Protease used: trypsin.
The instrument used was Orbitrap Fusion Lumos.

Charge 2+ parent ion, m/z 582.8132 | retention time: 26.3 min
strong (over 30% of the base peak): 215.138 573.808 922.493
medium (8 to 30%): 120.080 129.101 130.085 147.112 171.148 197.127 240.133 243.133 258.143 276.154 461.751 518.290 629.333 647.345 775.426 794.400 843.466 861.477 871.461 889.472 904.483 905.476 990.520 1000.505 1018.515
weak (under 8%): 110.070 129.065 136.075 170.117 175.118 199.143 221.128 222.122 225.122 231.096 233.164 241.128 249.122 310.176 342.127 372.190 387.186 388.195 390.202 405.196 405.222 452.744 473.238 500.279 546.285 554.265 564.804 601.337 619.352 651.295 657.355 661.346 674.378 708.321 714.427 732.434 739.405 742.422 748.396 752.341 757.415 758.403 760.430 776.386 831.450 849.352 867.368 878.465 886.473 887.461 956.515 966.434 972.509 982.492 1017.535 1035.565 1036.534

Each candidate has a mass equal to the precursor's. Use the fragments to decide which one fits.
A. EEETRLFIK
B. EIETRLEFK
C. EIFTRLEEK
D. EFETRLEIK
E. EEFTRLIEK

The answer is EIFTRLEEK, option C.

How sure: firm
Fragment annotation: 120.080 -> imm(F) | 129.101 -> y1-H2O+ | 130.085 -> y1-NH3+ | 147.112 -> y1+ | 215.138 -> a2+ | 221.128 -> int FT-CO | 225.122 -> b2-H2O+ | 243.133 -> b2+ | 249.122 -> int FT | 258.143 -> y2-H2O+ | 276.154 -> y2+ | 372.190 -> b3-H2O+ | 387.186 -> y3-H2O+ | 390.202 -> b3+ | 405.196 -> y3+ | 405.222 -> int FTR | 452.744 -> y7-H2O++ | 461.751 -> y7++ | 473.238 -> b4-H2O+ | 500.279 -> int TRLE | 518.290 -> y8++ | 573.808 -> precursor-H2O++ | 619.352 -> a5+ | 629.333 -> b5-H2O+ | 647.345 -> b5+ | 657.355 -> y5-NH3+ | 674.378 -> y5+ | 732.434 -> a6+ | 742.422 -> b6-H2O+ | 757.415 -> y6-H2O+ | 758.403 -> y6-NH3+ | 760.430 -> b6+ | 775.426 -> y6+ | 861.477 -> a7+ | 871.461 -> b7-H2O+ | 889.472 -> b7+ | 904.483 -> y7-H2O+ | 905.476 -> y7-NH3+ | 922.493 -> y7+ | 990.520 -> a8+ | 1000.505 -> b8-H2O+ | 1018.515 -> b8+